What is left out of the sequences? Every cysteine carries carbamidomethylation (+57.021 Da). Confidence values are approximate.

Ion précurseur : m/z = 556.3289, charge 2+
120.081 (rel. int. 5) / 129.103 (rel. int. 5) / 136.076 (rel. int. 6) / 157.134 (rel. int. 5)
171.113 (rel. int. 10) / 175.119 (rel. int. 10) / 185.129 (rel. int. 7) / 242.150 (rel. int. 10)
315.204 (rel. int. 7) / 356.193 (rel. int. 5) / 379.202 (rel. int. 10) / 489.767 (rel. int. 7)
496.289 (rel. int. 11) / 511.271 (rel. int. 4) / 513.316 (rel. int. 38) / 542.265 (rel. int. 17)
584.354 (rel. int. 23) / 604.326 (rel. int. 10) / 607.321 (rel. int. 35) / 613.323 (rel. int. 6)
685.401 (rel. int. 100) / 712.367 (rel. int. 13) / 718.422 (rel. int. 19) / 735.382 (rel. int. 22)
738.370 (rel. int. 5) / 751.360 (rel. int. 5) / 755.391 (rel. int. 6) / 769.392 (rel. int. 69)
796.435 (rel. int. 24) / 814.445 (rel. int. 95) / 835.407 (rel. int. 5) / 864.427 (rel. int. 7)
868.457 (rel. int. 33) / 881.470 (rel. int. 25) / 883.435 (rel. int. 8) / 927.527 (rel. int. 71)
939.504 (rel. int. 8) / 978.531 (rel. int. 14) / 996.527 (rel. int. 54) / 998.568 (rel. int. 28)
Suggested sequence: LALETAPQLR - 99%
PTMs: none
Molecular formula: C49H86N14O15
Calculated mass: 1110.6397 Da
Precursor error: +3.2 ppm
Share of listed intensity explained: 49%
Bond coverage: 7 of 9
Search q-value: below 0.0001
Species: Toxoplasma gondii
Residues the ladder does not order: P7-L9
Fragment matches: y_1+ at 175.119, y_4+ at 513.316, y_5+ at 584.354, y_6+ at 685.401, y_7+ at 814.445, y_8+ at 927.527, y_9+ at 998.568, b_2+ at 185.129, y_4-NH3+ at 496.289, y_7-H2O+ at 796.435, a_2+ at 157.134
Probably co-isolated: IGAVGGIYTMK, 2+, precursor 555.31. Ions: b_2+ at 171.113, b_3+ at 242.150, y_3+ at 379.202, y_4+ at 542.265, y_7+ at 769.392, y_8+ at 868.457, y_9+ at 939.504, y_10+ at 996.527

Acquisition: Organisms in this study: Homo sapiens and Toxoplasma gondii RH. Proteolysis was carried out with trypsin. Instrument for these spectra: Q Exactive HF.